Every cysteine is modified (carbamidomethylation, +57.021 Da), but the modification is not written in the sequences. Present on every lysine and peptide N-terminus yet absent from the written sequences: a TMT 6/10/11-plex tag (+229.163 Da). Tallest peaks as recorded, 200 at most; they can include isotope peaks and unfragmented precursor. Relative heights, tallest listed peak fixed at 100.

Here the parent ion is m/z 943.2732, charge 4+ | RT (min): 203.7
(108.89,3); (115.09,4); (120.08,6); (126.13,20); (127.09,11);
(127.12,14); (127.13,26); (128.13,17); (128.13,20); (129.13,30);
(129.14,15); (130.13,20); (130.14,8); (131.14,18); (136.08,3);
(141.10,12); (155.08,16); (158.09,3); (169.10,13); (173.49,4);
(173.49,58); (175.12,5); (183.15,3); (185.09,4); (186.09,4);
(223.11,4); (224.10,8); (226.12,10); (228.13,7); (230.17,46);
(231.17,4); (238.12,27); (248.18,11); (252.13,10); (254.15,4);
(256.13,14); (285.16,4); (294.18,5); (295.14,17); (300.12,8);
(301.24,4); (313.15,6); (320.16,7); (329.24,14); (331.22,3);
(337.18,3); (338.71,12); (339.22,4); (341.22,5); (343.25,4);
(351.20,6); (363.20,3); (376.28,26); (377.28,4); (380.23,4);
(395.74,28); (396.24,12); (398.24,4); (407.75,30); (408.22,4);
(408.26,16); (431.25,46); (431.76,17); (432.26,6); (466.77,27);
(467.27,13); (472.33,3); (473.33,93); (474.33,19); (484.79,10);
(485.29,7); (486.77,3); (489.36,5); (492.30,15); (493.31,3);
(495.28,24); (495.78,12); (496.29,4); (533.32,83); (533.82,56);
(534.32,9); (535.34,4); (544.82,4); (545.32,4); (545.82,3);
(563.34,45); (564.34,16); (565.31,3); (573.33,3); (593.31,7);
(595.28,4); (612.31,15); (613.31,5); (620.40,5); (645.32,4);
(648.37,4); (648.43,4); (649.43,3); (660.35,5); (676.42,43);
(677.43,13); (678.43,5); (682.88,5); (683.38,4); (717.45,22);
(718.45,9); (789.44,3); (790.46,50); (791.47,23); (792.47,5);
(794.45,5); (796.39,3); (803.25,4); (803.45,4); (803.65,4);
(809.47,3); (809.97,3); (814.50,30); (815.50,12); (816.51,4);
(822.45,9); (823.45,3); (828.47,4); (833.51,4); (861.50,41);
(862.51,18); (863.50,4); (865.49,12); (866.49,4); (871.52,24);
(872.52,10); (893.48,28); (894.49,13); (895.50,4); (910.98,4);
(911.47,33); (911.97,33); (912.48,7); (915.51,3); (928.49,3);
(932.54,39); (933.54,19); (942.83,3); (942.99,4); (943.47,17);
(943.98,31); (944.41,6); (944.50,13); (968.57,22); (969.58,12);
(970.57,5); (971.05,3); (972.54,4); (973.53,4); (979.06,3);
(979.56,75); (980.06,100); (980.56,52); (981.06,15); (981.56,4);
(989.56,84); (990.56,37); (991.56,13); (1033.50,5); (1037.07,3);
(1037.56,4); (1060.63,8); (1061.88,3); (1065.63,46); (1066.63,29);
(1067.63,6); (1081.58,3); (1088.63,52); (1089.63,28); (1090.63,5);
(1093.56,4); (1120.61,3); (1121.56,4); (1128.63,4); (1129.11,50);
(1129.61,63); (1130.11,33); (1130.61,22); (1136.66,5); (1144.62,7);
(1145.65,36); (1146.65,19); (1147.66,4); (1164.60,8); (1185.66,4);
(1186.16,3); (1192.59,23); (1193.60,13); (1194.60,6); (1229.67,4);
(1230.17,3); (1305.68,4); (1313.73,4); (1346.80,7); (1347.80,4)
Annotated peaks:
m/z 376.28: y1
m/z 473.33: y2
m/z 620.40: y3
m/z 717.45: y4
m/z 814.50: y5
m/z 407.75: y5(2+)
m/z 871.52: y6
m/z 968.57: y7
m/z 484.79: y7(2+)
m/z 1065.63: y8
m/z 533.32: y8(2+)
m/z 1136.66: y9
m/z 1346.80: y11
m/z 809.47: y13(2+)
m/z 979.56: y17(2+)
m/z 1037.07: y18(2+)
m/z 1129.11: y20(2+)
m/z 1185.66: y21(2+)
m/z 329.24: b1
m/z 492.30: b2
m/z 563.34: b3
m/z 676.42: b4
m/z 790.46: b5
m/z 861.50: b6
m/z 932.54: b7
m/z 989.56: b8
m/z 1088.63: b9
m/z 1145.65: b10
m/z 1313.73: b12
m/z 971.05: y17-17(2+)
m/z 915.51: b7-17
m/z 972.54: b8-17
m/z 1128.63: b10-17
m/z 301.24: a1
m/z 535.34: a3
m/z 648.43: a4
m/z 833.51: a6
m/z 1060.63: a9
m/z 127.09: int GP-28
m/z 141.10: int PA-28
m/z 155.08: int GP
m/z 158.09: int NA-28
m/z 169.10: int PA
m/z 185.09: int PS
m/z 186.09: int NA
m/z 226.12: int GPA
m/z 228.13: int IN
m/z 238.12: int PAS-18
m/z 252.13: int PPG
m/z 254.15: int VGP
m/z 256.13: int PAS
m/z 285.16: int AGVG
m/z 300.12: int PSD
m/z 313.15: int GPAS
m/z 593.31: int PPGPPF
m/z 612.31: int PATARD
m/z 120.08: immonium F
m/z 136.08: immonium Y
m/z 230.17: tag ion
m/z 126.13: tag reporter
m/z 127.12: tag reporter
m/z 127.13: tag reporter
m/z 128.13: tag reporter
m/z 128.13: tag reporter
m/z 129.13: tag reporter
m/z 129.14: tag reporter
m/z 130.13: tag reporter
m/z 130.14: tag reporter
m/z 131.14: tag reporter
m/z 231.17: tag ion+i
m/z 377.28: y1+i
m/z 408.26: y5(2+)+i
m/z 474.33: y2+i
m/z 485.29: y7(2+)+i
m/z 493.31: b2+i
m/z 533.82: y8(2+)+i
m/z 534.32: y8(2+)+2i
m/z 564.34: b3+i
m/z 613.31: int PATARD+i
m/z 649.43: a4+i
m/z 677.43: b4+i
m/z 678.43: b4+2i
m/z 718.45: y4+i
m/z 791.47: b5+i
m/z 792.47: b5+2i
m/z 809.97: y13(2+)+i
m/z 815.50: y5+i
m/z 816.51: y5+2i
m/z 862.51: b6+i
m/z 863.50: b6+2i
m/z 872.52: y6+i
m/z 933.54: b7+i
m/z 969.58: y7+i
m/z 980.06: y17(2+)+i
m/z 980.56: y17(2+)+2i
m/z 981.06: y17(2+)+3i
m/z 990.56: b8+i
m/z 991.56: b8+2i
m/z 1066.63: y8+i
m/z 1067.63: y8+2i
m/z 1089.63: b9+i
m/z 1090.63: b9+2i
m/z 1129.61: y20(2+)+i
m/z 1130.11: y20(2+)+2i
m/z 1130.61: y20(2+)+3i
m/z 1146.65: b10+i
m/z 1147.66: b10+2i
m/z 1186.16: y21(2+)+i
m/z 1347.80: y11+i
Matches:
  VYAINAAGVGPASLPSDPATARDPIAPPGPPFPK (99%)
PTMs: only the fixed ones; Elemental formula: C168[13C]8H275N41[15N]2O48; Calculated mass: 3769.0609 Da; Explained intensity: 73%; Bond coverage: 26 of 33; Neutral mass: 3769.064 Da; Residues whose order the peaks leave open: P11-A12, P15-S16, P18-A21, R22-D23, P24-I25

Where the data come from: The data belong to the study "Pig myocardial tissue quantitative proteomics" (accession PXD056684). Sample: Sus scrofa domesticus. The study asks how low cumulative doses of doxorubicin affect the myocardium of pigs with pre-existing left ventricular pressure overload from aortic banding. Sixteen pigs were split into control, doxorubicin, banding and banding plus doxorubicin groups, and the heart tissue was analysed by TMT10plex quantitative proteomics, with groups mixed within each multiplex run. The sample: strain: Large White; material: myocardial tissue. enzyme=trypsin. These are HCD spectra acquired on Orbitrap Fusion.